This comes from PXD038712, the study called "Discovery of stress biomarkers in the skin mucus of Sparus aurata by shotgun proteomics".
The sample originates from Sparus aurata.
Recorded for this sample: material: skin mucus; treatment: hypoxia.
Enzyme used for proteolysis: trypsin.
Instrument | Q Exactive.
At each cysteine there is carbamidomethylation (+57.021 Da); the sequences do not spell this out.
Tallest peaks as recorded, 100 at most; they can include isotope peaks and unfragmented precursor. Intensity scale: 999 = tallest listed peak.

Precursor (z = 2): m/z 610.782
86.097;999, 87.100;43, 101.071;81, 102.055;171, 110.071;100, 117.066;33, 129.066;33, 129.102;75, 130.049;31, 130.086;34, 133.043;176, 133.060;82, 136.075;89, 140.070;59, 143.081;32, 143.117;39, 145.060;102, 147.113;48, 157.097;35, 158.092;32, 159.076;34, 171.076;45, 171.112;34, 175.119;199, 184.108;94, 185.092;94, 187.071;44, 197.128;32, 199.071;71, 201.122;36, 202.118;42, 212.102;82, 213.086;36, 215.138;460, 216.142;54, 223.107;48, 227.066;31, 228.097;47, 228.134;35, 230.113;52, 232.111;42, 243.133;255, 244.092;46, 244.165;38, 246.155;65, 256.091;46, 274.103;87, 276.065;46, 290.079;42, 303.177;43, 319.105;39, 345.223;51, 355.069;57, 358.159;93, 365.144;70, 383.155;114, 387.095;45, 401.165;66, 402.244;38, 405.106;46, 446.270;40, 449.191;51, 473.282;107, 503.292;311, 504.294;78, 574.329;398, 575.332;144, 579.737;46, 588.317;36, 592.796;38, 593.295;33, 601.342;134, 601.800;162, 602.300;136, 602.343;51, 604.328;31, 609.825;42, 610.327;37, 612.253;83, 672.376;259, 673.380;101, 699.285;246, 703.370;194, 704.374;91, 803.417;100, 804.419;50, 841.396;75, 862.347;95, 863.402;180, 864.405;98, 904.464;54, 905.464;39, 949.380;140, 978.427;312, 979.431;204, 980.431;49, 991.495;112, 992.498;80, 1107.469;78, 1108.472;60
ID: IEDCEAGTVAR (very high)
Elemental formula: C48H81N15O20S; Calculated mass: 1219.5503 Da; Cleavages seen: 10 of 10; Organism: Sparus aurata; Neutral mass: 1219.549 Da; Order taken from the database: none
Fragment ions: L/I immonium = 86.10 | a2 = 215.14 | y6 = 574.33 | y9 = 978.43 | y5 = 503.29 | b2 = 243.13 | y9 13C = 979.43 | y1 = 175.12 | y7 = 703.37 | y8 = 863.40 | C(cam) immonium = 133.04 | E immonium = 102.06 | y6 13C = 575.33 | y8 13C = 864.41 | b3 = 358.16 | y7 13C = 704.37 | internal AGT-18 = 212.10 | internal AG-28 = 101.07 | y5 13C = 504.29 | y10 = 1107.47 | y2 = 246.16 | y10 13C = 1108.47 | a2 13C = 216.14 | internal AGT = 230.11 | y3 = 345.22 | y9 13C2 = 980.43 | internal DC = 276.07 | internal EDC = 405.11 | internal EDC-18 = 387.10 | L/I immonium 13C = 87.10 | internal CE = 290.08 | y4 = 446.27 | internal VA-28 = 143.12 | internal TV = 201.12 | internal GT = 159.08 | internal VA = 171.11 | internal AG = 129.07 | y1-17 = 158.09
Probably mixed in: SGESYSYNCR/2 at m/z 611.74, with b2 = 145.06 | b3 = 274.10 | y3 = 449.19 | y4 = 612.25 | y5 = 699.29 | y6 = 862.35 | y7 = 949.38